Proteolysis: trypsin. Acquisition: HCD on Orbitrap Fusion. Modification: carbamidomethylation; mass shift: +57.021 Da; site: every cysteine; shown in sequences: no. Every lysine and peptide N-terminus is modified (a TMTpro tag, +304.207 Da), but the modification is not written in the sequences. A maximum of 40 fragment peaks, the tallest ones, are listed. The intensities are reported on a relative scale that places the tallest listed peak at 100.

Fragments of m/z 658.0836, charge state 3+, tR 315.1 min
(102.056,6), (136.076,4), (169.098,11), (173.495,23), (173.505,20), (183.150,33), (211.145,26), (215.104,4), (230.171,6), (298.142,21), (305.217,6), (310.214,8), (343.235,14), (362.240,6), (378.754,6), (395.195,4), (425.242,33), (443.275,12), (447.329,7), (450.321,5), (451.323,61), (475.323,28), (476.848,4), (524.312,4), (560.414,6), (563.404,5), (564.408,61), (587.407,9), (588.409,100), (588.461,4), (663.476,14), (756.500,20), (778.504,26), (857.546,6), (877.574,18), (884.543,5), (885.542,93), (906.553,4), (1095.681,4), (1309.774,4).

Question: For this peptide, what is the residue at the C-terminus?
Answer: K = lysine.

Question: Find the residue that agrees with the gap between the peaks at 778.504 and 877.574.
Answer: Difference 99.070, in line with valine (V) (residue mass 99.068).

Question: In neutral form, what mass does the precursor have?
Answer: Computed: 1971.229 Da. Method: (m/z − 1.00728) × 3.

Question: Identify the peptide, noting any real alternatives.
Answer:
1. GLLPAEPIVDVLK - 99%

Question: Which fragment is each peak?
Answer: 102.056: imm. E, 169.098: PA internal, 183.150: LP-CO internal, 211.145: LP internal, 215.104: VD internal, 298.142: PAE internal, 305.217: tag ion, 310.214: PIV internal, 362.240: b1, 395.195: PAEP internal, 425.242: PIVD internal, 447.329: a2, 451.323: y1, 475.323: b2, 524.312: PIVDV internal, 560.414: a3, 564.408: y2, 588.409: b3, 663.476: y3, 756.500: b5, 778.504: y4, 857.546: a6, 877.574: y5, 885.542: b6, 1095.681: b8, 1309.774: b10

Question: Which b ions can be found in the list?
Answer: b1, b2, b3, b5, b6, b8 and b10.

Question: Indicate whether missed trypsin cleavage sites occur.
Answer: Missed sites: 0.

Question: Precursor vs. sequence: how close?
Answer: Calculated m/z: 658.0828; error: +1.2 ppm.

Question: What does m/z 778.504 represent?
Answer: The m/z 778.504 peak is y4, meaning the last 4 residues (DVLK), charge 1+.